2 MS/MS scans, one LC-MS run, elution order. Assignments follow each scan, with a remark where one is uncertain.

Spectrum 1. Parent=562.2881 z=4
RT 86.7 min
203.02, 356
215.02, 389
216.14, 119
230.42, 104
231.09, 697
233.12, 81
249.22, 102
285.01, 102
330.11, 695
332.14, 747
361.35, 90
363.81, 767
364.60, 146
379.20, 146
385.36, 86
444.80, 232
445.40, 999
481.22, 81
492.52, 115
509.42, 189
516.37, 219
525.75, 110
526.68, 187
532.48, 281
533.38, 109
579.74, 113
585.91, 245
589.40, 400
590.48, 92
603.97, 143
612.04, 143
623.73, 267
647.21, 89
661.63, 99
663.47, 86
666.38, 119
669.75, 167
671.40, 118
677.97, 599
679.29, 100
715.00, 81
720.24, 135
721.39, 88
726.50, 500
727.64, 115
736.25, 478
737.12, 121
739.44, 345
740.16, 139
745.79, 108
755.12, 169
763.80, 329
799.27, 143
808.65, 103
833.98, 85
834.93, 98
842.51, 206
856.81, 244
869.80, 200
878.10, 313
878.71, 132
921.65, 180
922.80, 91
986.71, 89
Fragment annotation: y_3 (385.36), y_4 (532.48), y_5 (589.40), y_6 (726.50), y_6^2+ (363.81), y_10^2+ (603.97), y_11^2+ (669.75), y_12^2+ (720.24), y_13^2+ (763.80), y_14^2+ (799.27), y_15^2+ (842.51), y_16^2+ (878.10), y_16^3+ (585.91), y_18^3+ (677.97), b_3 (379.20), b_4 (492.52), b_8 (808.65), b_12^2+ (647.21), b_7^2+ or b_3-H2O (361.35), y_4 isotope (533.38), y_5 isotope (590.48), y_6 isotope (727.64)
Match: SKYLASASTMDHAR(+0.98)HGFLPR, 0.90
Error: +7.6 ppm
Share of listed intensity explained: 36%
From protein: Myelin basic protein (MBP, P02687)

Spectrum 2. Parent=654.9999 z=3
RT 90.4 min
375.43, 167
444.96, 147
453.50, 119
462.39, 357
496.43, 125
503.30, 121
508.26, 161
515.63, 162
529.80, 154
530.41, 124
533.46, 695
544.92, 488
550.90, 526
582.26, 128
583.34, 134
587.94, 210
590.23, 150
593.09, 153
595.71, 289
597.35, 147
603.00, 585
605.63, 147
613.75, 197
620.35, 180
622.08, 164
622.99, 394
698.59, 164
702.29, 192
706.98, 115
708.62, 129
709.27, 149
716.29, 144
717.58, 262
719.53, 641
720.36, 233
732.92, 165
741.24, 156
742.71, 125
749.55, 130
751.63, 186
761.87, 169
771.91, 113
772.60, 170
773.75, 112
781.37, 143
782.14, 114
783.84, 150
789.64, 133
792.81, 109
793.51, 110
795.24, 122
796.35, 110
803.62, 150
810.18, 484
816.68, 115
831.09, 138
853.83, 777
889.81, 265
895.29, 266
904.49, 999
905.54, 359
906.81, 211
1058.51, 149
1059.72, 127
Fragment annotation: y_3 (375.43), y_4 (462.39), y_5 (533.46), y_7 (719.53), y_8^2+ (453.50), y_11^2+ (595.71), y_13^2+ (717.58), y_15^2+ (810.18), y_16^2+ (853.83), b_6 (530.41), b_11^2+ (529.80), b_12^2+ (622.99), b_15^2+ (751.63), b_16^2+ (795.24), b_18^2+ or y_17-H2O^2+ (895.29), y_7 isotope (720.36)
Match: GVTSGQEN(+0.98)GKVWSVASTVR, 0.80

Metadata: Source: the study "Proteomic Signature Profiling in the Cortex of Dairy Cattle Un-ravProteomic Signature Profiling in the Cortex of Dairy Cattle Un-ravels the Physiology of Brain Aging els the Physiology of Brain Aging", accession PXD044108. Species of origin: Bos taurus. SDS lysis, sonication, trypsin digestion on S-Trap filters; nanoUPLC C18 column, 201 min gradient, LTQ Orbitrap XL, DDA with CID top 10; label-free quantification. Sample conditions: material: brain cortex; health: healthy; treatment: adult (7-12 years). Cleaved with trypsin. Which fragmentation method? CID. Expect fragment mass errors of up to 0.5 m/z.